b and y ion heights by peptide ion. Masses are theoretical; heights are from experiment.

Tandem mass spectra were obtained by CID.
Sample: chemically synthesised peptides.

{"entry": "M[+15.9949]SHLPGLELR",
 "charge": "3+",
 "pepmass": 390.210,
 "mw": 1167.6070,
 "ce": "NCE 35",
 "mz_array": [175.119, 209.126, 243.112, 265.668, 288.203, 291.639, 320.150, 342.706, 372.134, 376.692, 399.248, 417.246, 441.213, 467.777, 485.218, 511.293, 530.330, 587.351, 639.292, 684.404, 752.376],
 "intensity_array": [6.9, 3.4, 5.2, 19.0, 53.5, 5.2, 8.6, 63.8, 12.1, 46.6, 10.3, 100.0, 20.7, 3.4, 36.2, 12.1, 13.8, 17.2, 22.4, 8.6, 6.9],
 "assignment": ["y1", "y3²⁺", "b4²⁺", "y4²⁺", "y2", "b5²⁺", "b6²⁺", "y6²⁺", "b3", "b7²⁺", "y7²⁺", "y3", "b8²⁺", "y8²⁺", "b4", "y9²⁺", "y4", "y5", "b6", "y6", "b7"]}

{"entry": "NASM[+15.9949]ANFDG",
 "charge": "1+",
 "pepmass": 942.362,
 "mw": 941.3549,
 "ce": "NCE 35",
 "mz_array": [338.135, 420.155, 491.192, 523.215, 605.235, 670.250, 752.303, 757.282, 828.319, 867.330],
 "intensity_array": [2.0, 6.0, 10.0, 6.0, 21.0, 33.0, 100.0, 40.0, 7.0, 90.0],
 "assignment": ["y3", "b4", "b5", "y5", "b6", "y6", "b7", "y7", "y8", "b8"]}

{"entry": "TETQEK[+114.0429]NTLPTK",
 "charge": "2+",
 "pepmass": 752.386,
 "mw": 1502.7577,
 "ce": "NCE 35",
 "mz_array": [231.098, 248.160, 332.145, 345.213, 458.297, 460.204, 522.788, 559.345, 580.283, 589.246, 628.810, 637.341, 673.388, 679.333, 701.862, 831.384, 915.526, 945.427, 1044.568, 1046.475, 1159.559, 1172.627, 1256.612, 1273.675, 1357.659],
 "intensity_array": [2.0, 2.0, 3.0, 93.0, 22.0, 2.0, 2.0, 10.0, 11.0, 7.0, 16.0, 100.0, 26.0, 1.0, 7.0, 7.0, 25.0, 7.0, 24.0, 17.0, 89.0, 10.0, 3.0, 5.0, 4.0],
 "assignment": ["b2", "y2", "b3", "y3", "y4", "b4", "y8²⁺", "y5", "b9²⁺", "b5", "b10²⁺", "y10²⁺", "y6", "b11²⁺", "y11²⁺", "b6", "y7", "b7", "y8", "b8", "b9", "y9", "b10", "y10", "b11"]}

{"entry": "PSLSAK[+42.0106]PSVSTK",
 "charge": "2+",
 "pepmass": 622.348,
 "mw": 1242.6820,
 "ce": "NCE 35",
 "mz_array": [185.092, 248.160, 298.176, 335.193, 385.208, 394.729, 430.248, 434.261, 455.256, 456.245, 473.764, 521.293, 530.306, 573.822, 618.346, 626.351, 723.404, 788.451, 810.436, 859.488, 909.504, 946.520, 996.536, 1059.604, 1097.584, 1146.636],
 "intensity_array": [5.0, 4.0, 11.0, 29.0, 13.0, 3.0, 3.0, 9.0, 6.0, 12.0, 16.0, 15.0, 23.0, 3.0, 2.0, 6.0, 2.0, 71.0, 2.0, 59.0, 12.0, 100.0, 4.0, 34.0, 3.0, 16.0],
 "assignment": ["b2", "y2", "b3", "y3", "b4", "y7²⁺", "y8²⁺", "y4", "b9²⁺", "b5", "y9²⁺", "y5", "y10²⁺", "y11²⁺", "y6", "b6", "b7", "y7", "b8", "y8", "b9", "y9", "b10", "y10", "b11", "y11"]}

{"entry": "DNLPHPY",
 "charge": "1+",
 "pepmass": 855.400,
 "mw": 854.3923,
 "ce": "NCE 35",
 "mz_array": [279.134, 343.161, 416.193, 440.214, 513.246, 577.273, 626.330, 674.326, 740.373],
 "intensity_array": [19.0, 3.0, 6.0, 3.0, 77.0, 100.0, 10.0, 21.0, 87.0],
 "assignment": ["y2", "b3", "y3", "b4", "y4", "b5", "y5", "b6", "y6"]}

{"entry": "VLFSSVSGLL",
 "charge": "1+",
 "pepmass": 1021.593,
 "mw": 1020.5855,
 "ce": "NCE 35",
 "mz_array": [534.292, 575.340, 633.361, 662.372, 720.393, 777.414, 809.440, 890.498],
 "intensity_array": [2.1, 2.1, 10.5, 8.4, 5.3, 11.6, 13.7, 100.0],
 "assignment": ["b5", "y6", "b6", "y7", "b7", "b8", "y8", "b9"]}

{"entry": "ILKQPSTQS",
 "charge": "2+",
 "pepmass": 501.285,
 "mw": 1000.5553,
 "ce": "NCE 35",
 "mz_array": [227.175, 234.108, 242.168, 335.156, 355.270, 384.734, 422.188, 444.743, 448.764, 483.329, 519.241, 580.382, 647.299, 667.414, 768.461, 775.394, 888.479],
 "intensity_array": [25.0, 3.0, 1.0, 3.0, 5.0, 2.0, 4.0, 5.0, 19.0, 42.0, 20.0, 2.0, 15.0, 3.0, 9.0, 100.0, 7.0],
 "assignment": ["b2", "y2", "b4²⁺", "y3", "b3", "b7²⁺", "y4", "y8²⁺", "b8²⁺", "b4", "y5", "b5", "y6", "b6", "b7", "y7", "y8"]}

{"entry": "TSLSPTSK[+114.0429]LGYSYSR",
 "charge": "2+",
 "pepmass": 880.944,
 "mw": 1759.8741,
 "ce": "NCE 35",
 "mz_array": [262.151, 302.171, 389.203, 425.214, 486.256, 512.246, 544.280, 587.304, 587.796, 625.325, 638.320, 668.841, 674.336, 675.310, 686.846, 730.362, 732.331, 750.372, 786.904, 830.420, 845.415, 916.473, 1029.557, 1086.579, 1087.553, 1174.585, 1249.642, 1275.633, 1336.674, 1372.686, 1459.718, 1499.738, 1586.770],
 "intensity_array": [2.0, 2.0, 4.0, 7.0, 1.0, 28.0, 2.0, 1.0, 3.0, 1.0, 5.0, 3.0, 2.0, 15.0, 100.0, 56.0, 59.0, 4.0, 18.0, 4.0, 36.0, 10.0, 18.0, 5.0, 14.0, 12.0, 14.0, 6.0, 4.0, 46.0, 8.0, 3.0, 2.0],
 "assignment": ["y2", "b3", "b4", "y3", "b5", "y4", "y8²⁺", "b6", "y9²⁺", "b11²⁺", "y10²⁺", "b12²⁺", "b7", "y5", "y11²⁺", "y12²⁺", "y6", "b13²⁺", "y13²⁺", "y14²⁺", "y7", "b8", "b9", "b10", "y8", "y9", "b11", "y10", "b12", "y11", "y12", "b13", "b14"]}

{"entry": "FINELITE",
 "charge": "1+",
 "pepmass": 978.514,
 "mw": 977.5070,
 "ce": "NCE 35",
 "mz_array": [375.203, 475.276, 504.245, 604.319, 617.329, 718.362, 730.413, 831.461],
 "intensity_array": [3.0, 2.0, 18.0, 2.0, 60.0, 12.0, 100.0, 41.0],
 "assignment": ["b3", "y4", "b4", "y5", "b5", "y6", "b6", "b7"]}

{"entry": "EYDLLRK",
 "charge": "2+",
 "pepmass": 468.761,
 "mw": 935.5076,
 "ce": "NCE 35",
 "mz_array": [147.113, 265.195, 293.113, 303.214, 322.708, 395.708, 404.240, 408.140, 416.298, 521.224, 529.382, 634.308, 644.409, 790.409, 807.472],
 "intensity_array": [11.0, 86.0, 9.0, 33.0, 25.0, 2.0, 83.0, 12.0, 53.0, 3.0, 65.0, 2.0, 100.0, 37.0, 3.0],
 "assignment": ["y1", "y4²⁺", "b2", "y2", "y5²⁺", "b6²⁺", "y6²⁺", "b3", "y3", "b4", "y4", "b5", "y5", "b6", "y6"]}